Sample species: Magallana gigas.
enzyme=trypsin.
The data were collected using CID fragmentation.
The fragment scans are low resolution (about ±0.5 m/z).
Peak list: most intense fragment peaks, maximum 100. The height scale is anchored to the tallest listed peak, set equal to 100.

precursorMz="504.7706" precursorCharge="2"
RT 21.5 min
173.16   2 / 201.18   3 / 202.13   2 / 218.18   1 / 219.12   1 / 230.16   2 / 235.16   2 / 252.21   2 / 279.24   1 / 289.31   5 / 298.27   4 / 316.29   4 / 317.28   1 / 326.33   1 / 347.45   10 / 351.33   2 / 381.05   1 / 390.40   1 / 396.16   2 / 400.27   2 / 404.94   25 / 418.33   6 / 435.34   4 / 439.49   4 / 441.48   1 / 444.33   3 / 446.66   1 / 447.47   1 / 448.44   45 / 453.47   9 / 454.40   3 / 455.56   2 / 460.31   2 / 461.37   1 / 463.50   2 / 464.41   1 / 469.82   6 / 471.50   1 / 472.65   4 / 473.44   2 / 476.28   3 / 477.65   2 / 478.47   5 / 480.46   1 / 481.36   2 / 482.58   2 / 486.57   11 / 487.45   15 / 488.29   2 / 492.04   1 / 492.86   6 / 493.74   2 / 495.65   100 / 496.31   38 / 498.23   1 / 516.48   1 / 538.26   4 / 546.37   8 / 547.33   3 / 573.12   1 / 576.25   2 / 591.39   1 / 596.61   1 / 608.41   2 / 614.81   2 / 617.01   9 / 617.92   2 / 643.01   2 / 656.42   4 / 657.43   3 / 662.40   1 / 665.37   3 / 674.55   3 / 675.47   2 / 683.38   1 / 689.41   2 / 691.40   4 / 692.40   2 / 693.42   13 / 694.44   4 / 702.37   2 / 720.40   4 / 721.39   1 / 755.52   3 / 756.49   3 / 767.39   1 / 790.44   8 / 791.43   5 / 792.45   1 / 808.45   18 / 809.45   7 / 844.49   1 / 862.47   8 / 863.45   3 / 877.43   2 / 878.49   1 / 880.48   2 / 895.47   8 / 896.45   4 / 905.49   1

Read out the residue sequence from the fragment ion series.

The precursor has m/z 504.7706 and charge 2+, which gives a neutral mass of 1007.527 Da.

From the C-terminus, the y series, with water plus one proton (19.018) as its origin:
y? 289.31: +270.29 = tentatively N + R, order unknown
y? 418.33: +129.02 = E
y? 546.37: +128.04 = K/Q
y? 693.42: +147.05 = F
y? 808.45: +115.03 = D
y? 895.47: +87.02 = S
Final y -> MH+: 113.06 = L/I

We read the b series from the N-terminus, starting from a proton (1.007):
b? 316.29: +315.28 = tentatively E + W, order unknown
b? 720.40: +404.11 = a gap (residues unknown)
b? 862.47: +142.07 = maybe A + A
Subtracting water and the last b ion from MH+: 128.05 = K/Q

Reading, N- to C-terminus: LSDF(K/Q)E[142.07 Da](K/Q) (unresolved stretches are given as masses). I and L are not distinguished.

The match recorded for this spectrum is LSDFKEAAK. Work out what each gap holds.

AA weighs 142.074, for the gap of 142.07.
The whole peptide comes to 1007.529 Da, against 1007.527 measured.

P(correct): 0.99
Fragment matches:
173.16	a(2)
289.31	y(3)
298.27	b(3)-H2O
316.29	b(3)
347.45	y(6)^2
404.94	y(7)^2
418.33	y(4)
448.44	y(8)^2
495.65	parent-H2O^2
546.37	y(5)
547.33	y(5) isotope
693.42	y(6)
694.44	y(6) isotope
702.37	b(6)-H2O
720.40	b(6)
721.39	b(6) isotope
790.44	y(7)-H2O
808.45	y(7)
809.45	y(7) isotope
862.47	b(8)
863.45	b(8) isotope
895.47	y(8)
896.45	y(8) isotope